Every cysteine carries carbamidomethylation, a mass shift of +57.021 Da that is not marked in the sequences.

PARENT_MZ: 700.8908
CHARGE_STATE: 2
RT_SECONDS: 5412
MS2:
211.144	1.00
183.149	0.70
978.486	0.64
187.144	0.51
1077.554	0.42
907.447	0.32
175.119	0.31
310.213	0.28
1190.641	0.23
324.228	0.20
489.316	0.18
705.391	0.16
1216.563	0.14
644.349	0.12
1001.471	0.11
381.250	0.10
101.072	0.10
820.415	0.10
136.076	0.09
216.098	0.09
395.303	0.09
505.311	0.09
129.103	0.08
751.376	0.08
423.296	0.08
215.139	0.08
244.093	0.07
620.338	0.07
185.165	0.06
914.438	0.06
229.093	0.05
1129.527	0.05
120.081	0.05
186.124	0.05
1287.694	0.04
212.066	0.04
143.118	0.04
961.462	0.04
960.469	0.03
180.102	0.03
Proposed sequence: IPLVASDTDSVKR 99%
Modifications: none
Chemical formula: C60H105N17O21
Theoretical neutral mass: 1399.7671 Da
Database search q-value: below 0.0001
Protein: Oligopeptide ABC transporter, oligopeptide-binding protein (L490_3203, A0ABR4RC59)
Location: 242-254
Annotation: {"175.119": "y(1)", "183.149": "a(2)", "211.144": "b(2)", "310.213": "internal PLV", "324.228": "b(3)", "381.250": "internal PLVA", "395.303": "a(4)", "423.296": "b(4)", "489.316": "y(4)", "644.349": "y(12)++", "705.391": "y(6)", "820.415": "y(7)", "907.447": "y(8)", "960.469": "y(9)-H2O", "961.462": "y(9)-NH3", "978.486": "y(9)", "1077.554": "y(10)", "1190.641": "y(11)", "1287.694": "y(12)"}
Likely interfering peptide: TLNNETNVSQSYMDTTKR [z=3] - b(2) 215.139, y(4) 505.311, y(5) 620.338, y(6) 751.376, y(7) 914.438, y(8) 1001.471, y(9) 1129.527, y(10) 1216.563

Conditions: The sample under study is from Bordetella bronchiseptica. Protease used: trypsin. MS instrument: Q Exactive.